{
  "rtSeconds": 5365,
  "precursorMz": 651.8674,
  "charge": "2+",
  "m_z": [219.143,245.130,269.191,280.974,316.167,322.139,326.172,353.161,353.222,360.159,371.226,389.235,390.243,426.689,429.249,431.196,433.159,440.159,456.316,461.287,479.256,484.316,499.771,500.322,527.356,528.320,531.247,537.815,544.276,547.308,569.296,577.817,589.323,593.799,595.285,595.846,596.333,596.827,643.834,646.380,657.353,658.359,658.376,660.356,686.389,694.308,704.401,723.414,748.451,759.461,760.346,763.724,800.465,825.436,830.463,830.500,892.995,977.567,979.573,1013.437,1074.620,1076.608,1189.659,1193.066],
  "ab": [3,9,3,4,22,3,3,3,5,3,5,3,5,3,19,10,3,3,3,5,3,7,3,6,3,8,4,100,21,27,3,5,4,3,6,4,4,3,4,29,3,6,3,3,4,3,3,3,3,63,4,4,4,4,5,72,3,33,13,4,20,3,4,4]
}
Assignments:
389.24  y(3) +IEK
547.31  y(5) +SA
646.38  y(6) +V
759.46  y(7) +L
830.50  y(8) +A
977.57  y(9) +F
1074.62  y(10) +P
537.82  y(10)²⁺
1189.66  y(11) +D
326.17  b(3) +IDP
544.28  b(5) +FA
657.35  b(6) +L
371.23  y(3)-H2O
245.13  int. PF
316.17  int. PFA
429.25  int. PFAL
528.32  int. PFALV
Proposed sequence: IDPFALVSAIEK
How sure: 0.70
Other possibilities: IDPFALVSALEK (0.30)
Observed mass: 1301.720 Da

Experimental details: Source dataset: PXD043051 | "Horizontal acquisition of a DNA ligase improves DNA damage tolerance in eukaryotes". Species sampled: Adineta vaga. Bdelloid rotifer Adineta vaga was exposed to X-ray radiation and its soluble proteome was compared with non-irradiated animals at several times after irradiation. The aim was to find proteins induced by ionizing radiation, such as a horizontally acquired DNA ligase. The sample: material: whole animal soluble protein extract. Protein cleavage by trypsin. Acquisition was done on timsTOF Pro.